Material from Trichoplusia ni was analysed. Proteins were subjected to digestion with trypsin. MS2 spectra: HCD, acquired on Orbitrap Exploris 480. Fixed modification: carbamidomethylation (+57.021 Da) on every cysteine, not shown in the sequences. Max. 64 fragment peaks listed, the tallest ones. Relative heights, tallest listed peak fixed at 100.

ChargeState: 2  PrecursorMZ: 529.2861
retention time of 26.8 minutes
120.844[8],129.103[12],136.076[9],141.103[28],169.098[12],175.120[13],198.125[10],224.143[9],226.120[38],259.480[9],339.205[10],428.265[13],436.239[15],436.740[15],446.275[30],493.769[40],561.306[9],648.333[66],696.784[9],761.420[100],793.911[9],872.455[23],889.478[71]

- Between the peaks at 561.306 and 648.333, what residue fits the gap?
  That is a gap of 87.027, so it matches serine (S) (residue mass 87.032).

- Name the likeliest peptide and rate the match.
  1) APQLSDATVR	99%

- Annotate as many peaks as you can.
  761.42 (y7); 889.48 (y8); 648.33 (y6); 493.77 (y9++); 226.12 (PQ internal); 446.28 (y4); 141.10 (a2); 872.46 (y8-NH3); 436.74 (y8-H2O++ 13C); 436.24 (y8-H2O++); 175.12 (y1); 428.27 (y4-H2O); 169.10 (b2); 339.21 (PQL internal); 198.13 (PQ-CO internal); 561.31 (y5)

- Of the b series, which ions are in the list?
  b2.

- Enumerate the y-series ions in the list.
  y1, y4, y5, y6, y7, y8 and y9.